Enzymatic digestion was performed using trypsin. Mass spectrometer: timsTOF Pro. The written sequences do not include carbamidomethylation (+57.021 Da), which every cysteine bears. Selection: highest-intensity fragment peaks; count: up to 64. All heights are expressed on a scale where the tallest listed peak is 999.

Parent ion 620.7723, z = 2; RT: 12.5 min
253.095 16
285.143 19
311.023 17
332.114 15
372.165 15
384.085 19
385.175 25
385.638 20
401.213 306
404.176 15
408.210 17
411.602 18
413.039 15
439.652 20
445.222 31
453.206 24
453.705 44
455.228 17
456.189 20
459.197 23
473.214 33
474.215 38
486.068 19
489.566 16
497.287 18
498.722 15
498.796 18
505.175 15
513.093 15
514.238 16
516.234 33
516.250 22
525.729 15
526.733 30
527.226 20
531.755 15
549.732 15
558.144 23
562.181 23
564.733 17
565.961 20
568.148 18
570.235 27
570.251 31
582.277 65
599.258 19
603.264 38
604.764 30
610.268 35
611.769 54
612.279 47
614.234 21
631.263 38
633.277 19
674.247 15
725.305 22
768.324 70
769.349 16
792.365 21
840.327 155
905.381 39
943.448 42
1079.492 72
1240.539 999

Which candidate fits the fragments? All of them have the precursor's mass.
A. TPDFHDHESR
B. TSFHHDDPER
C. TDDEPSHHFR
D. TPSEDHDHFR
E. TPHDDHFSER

B fits best. Ion matches (b and y): 1 for A, 11 for B, 3 for C, 1 for D and 2 for E.

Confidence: almost certain
Peak annotations: y3 (401.213) | y4 (516.234) | y5 (631.263) | y6 (768.324) | y7 (905.381) | y8^2+ (526.733) | y9^2+ (570.251) | b4 (473.214) | b5 (610.268) | b6 (725.305) | b7 (840.327) | y5-NH3 (614.234) | a5 (582.277) | p-H2O^2+ (611.769) | SFH internal (372.165) | HHDD internal (505.175)